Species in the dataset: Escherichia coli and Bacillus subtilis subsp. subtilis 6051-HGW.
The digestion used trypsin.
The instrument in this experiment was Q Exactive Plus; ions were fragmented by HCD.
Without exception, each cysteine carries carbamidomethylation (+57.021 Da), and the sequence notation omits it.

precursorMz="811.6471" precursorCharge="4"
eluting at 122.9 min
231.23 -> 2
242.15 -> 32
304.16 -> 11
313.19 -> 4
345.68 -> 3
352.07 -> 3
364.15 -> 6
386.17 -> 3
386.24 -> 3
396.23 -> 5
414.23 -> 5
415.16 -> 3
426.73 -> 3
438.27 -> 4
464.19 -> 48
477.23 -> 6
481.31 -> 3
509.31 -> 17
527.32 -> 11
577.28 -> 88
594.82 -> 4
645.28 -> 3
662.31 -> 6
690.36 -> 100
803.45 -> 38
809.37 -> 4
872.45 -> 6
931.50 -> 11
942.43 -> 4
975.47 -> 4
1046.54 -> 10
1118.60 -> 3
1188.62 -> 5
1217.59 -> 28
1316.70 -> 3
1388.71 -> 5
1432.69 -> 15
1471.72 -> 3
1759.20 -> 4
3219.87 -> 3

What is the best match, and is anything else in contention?
#1 GLAATISEFINAAEYIM(ox)SQGNDQIILCER | 0.99

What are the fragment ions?
b3 242.15
y2 304.16
b4 313.19
y5^2 345.68
int SEF 364.15
int NAAE 386.17
b5-H2O 396.23
b5 414.23
int QGND 415.16
y3 464.19
int ISEF 477.23
b6-H2O 509.31
b6 527.32
y4 577.28
y5 690.36
y6 803.45
b9-H2O 872.45
y7 931.50
y8 1046.54
b12 1188.62
y10 1217.59
b14 1388.71
y12 1432.69